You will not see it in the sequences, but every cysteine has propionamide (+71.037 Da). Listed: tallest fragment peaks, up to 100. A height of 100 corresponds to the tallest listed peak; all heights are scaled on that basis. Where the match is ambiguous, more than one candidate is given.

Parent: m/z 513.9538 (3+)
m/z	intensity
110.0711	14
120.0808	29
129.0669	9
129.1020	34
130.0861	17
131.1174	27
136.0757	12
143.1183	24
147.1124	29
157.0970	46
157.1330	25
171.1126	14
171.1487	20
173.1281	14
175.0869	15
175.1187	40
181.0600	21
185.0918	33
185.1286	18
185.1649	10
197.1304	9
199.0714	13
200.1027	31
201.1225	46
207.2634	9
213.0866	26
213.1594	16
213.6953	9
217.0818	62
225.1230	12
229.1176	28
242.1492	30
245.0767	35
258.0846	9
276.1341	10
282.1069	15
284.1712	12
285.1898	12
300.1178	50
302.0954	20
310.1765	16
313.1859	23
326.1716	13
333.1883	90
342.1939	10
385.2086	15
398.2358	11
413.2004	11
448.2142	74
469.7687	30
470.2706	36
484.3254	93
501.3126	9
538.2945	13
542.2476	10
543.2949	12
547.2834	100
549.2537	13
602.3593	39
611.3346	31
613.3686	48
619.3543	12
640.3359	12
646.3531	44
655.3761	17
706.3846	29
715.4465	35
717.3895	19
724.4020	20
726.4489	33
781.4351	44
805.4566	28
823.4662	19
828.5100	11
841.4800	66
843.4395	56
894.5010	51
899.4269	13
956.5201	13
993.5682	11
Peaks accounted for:
175.1187 y1
333.1883 y3
448.2142 y4
547.2834 y5
646.3531 y6
717.3895 y7
201.1225 b2
538.2945 b5
724.4020 b7
823.4662 b8
894.5010 b9
993.5682 b10
543.2949 y11-H2O++
619.3543 b6-H2O
310.1765 b6-H2O++
706.3846 b7-H2O
805.4566 b8-H2O
173.1281 a2
385.2086 internal-AVVD
110.0711 imm(H)
Peptide call: SLVHTVSVAVVDGTR (prob. 0.99)
Formula: C66H114N20O22 | Calculated mass: 1538.8417 Da | Mass error: -1.4 ppm | Matched intensity: 31% | Bond coverage: 9 of 14 | From protein: A-kinase anchoring protein 12 (AKAP12, A0A3Q1MSB2) | Measured neutral mass: 1538.840 Da | Stretches of unproven order: S1-L2, V3-T5, V6-S7, G13-T14
Looks chimeric with: SPDLEPVLR, 2+, precursor 513.28. Ions: b2 185.0918, b3 300.1178, b4 413.2004, y4 484.3254, b5 542.2476, y5 613.3686, y6 726.4489, y7 841.4800

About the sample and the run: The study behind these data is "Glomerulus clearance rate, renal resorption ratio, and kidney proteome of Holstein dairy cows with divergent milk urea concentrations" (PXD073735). The sample was prepared from Bos taurus. Sample details: strain: German Holstein; material: kidney cortex and medulla; medium: total mixed ration, 15% crude protein. Peptides were produced with trypsin as the protease. Note that the instrument was Q Exactive HF.